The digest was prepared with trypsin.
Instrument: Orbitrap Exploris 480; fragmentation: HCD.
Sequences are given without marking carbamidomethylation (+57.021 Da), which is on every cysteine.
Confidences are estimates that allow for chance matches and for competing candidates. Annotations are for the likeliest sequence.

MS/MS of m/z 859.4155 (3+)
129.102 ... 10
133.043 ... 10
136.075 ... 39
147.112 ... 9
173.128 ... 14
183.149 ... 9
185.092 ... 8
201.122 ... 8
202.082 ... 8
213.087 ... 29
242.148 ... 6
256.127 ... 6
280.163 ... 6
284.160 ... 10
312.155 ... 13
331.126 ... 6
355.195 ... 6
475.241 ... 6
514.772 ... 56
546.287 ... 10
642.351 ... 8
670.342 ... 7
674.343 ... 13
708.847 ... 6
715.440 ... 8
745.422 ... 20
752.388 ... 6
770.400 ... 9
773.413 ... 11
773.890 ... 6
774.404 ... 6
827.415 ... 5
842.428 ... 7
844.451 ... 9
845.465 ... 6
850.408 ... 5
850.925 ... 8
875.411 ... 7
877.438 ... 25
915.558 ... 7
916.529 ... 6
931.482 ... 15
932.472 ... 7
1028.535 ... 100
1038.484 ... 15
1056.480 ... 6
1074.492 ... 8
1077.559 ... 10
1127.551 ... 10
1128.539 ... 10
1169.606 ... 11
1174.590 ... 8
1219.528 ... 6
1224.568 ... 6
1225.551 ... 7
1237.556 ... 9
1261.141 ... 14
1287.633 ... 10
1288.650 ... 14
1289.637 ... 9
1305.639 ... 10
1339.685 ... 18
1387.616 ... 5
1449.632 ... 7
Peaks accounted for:
147.112	y1
546.287	y5
674.343	y6
773.413	y7
844.451	y8
931.482	y9
1028.535	y10
514.772	y10^2
1339.685	y13
670.342	y13^2
875.411	y16^2
642.351	b7
770.400	b8
827.415	b9
1074.492	b11
1237.556	b12
1449.632	b14
129.102	y1-18
752.388	b8-18
1056.480	b11-18
1219.528	b12-18
185.092	internal-PS
213.087	internal-PD
242.148	internal-LQ
256.127	internal-PSA
284.160	internal-VPS
312.155	internal-PDV
355.195	internal-VPSA
133.043	imm C(cam)
136.075	imm Y
What it could be:
1. LASEAGLQGSCYPDVPSAVQAAQEK (prob. 99%)
Modified residues: only the fixed ones
Formula: C109H174N30O40S
Matched intensity: 59%
Backbone bonds with an ion: 13 of 24
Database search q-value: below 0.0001